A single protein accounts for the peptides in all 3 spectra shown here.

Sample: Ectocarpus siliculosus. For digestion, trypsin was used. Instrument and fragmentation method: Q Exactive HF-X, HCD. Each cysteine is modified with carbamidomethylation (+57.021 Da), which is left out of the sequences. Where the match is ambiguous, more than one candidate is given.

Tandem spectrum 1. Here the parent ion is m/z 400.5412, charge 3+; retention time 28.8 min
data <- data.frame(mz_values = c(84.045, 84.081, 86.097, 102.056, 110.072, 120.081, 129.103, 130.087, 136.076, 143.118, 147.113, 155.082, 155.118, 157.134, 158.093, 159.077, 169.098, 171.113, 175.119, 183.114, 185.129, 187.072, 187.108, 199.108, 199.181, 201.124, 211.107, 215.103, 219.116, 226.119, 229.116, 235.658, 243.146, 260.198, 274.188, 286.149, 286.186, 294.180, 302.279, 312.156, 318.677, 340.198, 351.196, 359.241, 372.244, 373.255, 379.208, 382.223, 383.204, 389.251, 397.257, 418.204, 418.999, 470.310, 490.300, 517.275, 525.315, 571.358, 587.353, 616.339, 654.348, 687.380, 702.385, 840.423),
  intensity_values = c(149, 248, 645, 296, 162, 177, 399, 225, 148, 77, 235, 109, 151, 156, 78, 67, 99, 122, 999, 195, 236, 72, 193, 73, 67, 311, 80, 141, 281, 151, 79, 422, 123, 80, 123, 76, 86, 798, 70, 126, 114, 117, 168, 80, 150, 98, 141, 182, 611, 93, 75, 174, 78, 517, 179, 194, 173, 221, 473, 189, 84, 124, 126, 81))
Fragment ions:
- y1 +K, 147.113
- y2 +I, 260.198
- y3 +H, 397.257
- y5 +GA, 525.315
- y8 +GEE, 840.423
- y1-H2O, 129.103
- y1-NH3, 130.087
- y6-H2O²⁺, 318.677
- b2-CH4SO, 183.114
- a2, 219.116
- precursor-CH4SO³⁺, 379.208
- immonium E-H2O, 84.045
- immonium K-NH3, 84.081
- immonium L/I, 86.097
- immonium E, 102.056
- immonium H, 110.072
Rank 1: M[Oxidation]VLGEEGAHIK
Confidence: 0.99
Not ruled out: none in contention

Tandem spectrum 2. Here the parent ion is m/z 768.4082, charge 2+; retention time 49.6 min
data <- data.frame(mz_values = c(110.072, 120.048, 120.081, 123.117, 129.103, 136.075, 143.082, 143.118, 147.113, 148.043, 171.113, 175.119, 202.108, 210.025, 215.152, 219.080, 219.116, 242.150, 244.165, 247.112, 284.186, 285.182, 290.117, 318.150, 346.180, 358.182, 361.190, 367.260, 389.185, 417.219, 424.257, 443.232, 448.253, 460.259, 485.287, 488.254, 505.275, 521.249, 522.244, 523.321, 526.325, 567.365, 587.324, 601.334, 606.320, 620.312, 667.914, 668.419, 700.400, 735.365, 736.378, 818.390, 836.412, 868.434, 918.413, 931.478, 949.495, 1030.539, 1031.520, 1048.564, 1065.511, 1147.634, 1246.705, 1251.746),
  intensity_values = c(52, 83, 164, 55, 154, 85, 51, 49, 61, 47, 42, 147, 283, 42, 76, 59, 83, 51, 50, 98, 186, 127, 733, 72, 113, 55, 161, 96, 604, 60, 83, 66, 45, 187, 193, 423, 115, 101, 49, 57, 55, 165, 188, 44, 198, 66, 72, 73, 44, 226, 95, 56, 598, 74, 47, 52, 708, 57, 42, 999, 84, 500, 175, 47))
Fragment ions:
- y1 +R, 175.119
- y4 +TTA, 448.253
- y5 +G, 505.275
- y6 +T, 606.320
- y7 +E, 735.365
- y8 +T, 836.412
- y9 +L, 949.495
- y10 +V, 1048.564
- y11 +V, 1147.634
- y12 +V, 1246.705
- b2 +AA, 143.082
- b3 +M[Oxidation], 290.117
- b4 +V, 389.185
- b5 +V, 488.254
- b6 +V, 587.324
- b7 +L, 700.400
- y9-H2O, 931.478
- b5-CH4SO, 424.257
- b6-CH4SO, 523.321
- a4, 361.190
- a5, 460.259
- internal AM[Oxidation], 219.080
- internal M[Oxidation]V-CO, 219.116
- internal M[Oxidation]V, 247.112
- internal AM[Oxidation]V, 318.150
- internal M[Oxidation]VV, 346.180
- internal AM[Oxidation]VV, 417.219
Rank 1: AAM[Oxidation]VVVLTETGTTAR
Confidence: 0.99
Not ruled out: none in contention

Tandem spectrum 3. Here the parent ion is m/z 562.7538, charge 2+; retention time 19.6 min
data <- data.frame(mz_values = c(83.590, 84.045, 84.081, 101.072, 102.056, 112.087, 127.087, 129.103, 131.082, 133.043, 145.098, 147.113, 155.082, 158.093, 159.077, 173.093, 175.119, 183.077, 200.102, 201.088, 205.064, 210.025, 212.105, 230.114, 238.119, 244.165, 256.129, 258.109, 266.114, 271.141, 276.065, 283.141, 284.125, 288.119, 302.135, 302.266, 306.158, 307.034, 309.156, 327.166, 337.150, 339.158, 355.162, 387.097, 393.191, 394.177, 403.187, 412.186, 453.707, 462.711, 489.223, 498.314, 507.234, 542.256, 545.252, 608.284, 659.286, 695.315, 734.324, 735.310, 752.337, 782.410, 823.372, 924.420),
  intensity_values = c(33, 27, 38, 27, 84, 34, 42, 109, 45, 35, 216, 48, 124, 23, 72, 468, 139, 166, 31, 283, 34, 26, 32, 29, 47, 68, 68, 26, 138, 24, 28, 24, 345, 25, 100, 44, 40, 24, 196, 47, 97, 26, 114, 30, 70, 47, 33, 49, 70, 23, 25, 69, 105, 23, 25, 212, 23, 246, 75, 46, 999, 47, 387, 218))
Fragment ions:
- y1 +R, 175.119
- y2 +M, 306.158
- y3 +S, 393.191
- y4 +N, 507.234
- y5 +T, 608.284
- y6 +S, 695.315
- y7 +G, 752.337
- y8 +A, 823.372
- y8²⁺, 412.186
- y9 +T, 924.420
- y9²⁺, 462.711
- b2 +EA, 201.088
- b3 +T, 302.135
- y1-NH3, 158.093
- y4-H2O, 489.223
- y6-H2O²⁺, 339.158
- y7-H2O, 734.324
- y7-NH3, 735.310
- y8-H2O²⁺, 403.187
- y9-H2O²⁺, 453.707
- b2-H2O, 183.077
- b3-H2O, 284.125
- b4-H2O, 355.162
- a1, 102.056
- a2, 173.093
- internal TAG-H2O, 212.105
- internal TAG, 230.114
- immonium E-H2O, 84.045
- immonium R-NH3, 112.087
Rank 1: EATAGSTNSMR
Confidence: 0.99
Not ruled out: none in contention

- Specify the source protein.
  Pyruvate kinase (Esi_0349_0012, D7FYR2).

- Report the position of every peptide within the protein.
  MVLGEEGAHIK (229-239), AAMVVVLTETGTTAR (402-416), EATAGSTNSMR (489-499).

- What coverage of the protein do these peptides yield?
  The coverage comes to 37 of 504 residues, or 7%.